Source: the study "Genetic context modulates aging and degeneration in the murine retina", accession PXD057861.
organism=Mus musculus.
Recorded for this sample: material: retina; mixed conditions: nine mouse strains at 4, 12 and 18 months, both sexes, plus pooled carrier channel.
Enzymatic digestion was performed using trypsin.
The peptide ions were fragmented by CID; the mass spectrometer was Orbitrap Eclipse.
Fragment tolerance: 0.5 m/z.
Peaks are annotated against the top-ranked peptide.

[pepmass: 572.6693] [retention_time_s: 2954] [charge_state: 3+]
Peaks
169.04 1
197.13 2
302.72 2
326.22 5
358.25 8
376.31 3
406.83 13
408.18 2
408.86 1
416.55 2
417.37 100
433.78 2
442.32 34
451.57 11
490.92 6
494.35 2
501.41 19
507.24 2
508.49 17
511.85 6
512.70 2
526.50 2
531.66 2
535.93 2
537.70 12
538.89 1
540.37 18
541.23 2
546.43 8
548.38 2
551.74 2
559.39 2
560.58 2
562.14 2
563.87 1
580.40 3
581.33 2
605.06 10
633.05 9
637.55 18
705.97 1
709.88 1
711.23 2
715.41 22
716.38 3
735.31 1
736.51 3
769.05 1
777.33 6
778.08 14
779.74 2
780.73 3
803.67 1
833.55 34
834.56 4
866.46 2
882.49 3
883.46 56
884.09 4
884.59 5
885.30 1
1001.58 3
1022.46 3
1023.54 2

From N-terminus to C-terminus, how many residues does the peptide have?
The peptide is 11 residues long.

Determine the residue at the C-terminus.
K, lysine.

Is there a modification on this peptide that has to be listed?
Yes, record a TMTpro tag on the N-terminus and a TMTpro tag on K11.

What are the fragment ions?
451.57 [y1], 508.49 [y2], 637.55 [y3], 736.51 [y4], 833.55 [y5], 417.37 [y5^2], 1001.58 [y7], 501.41 [y7^2], 376.31 [b1], 715.41 [b4], 406.83 [b5^2], 883.46 [b6], 442.32 [b6^2], 490.92 [b7^2], 540.37 [b8^2], 605.06 [b9^2], 716.38 [b4 13C], 834.56 [y5 13C]

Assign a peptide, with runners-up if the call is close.
[TMTpro]-APNQPAPVEGK[TMTpro] (prob. 0.99)

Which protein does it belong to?
Reticulon-1 (Rtn1, Q8K0T0), residues 238 to 248.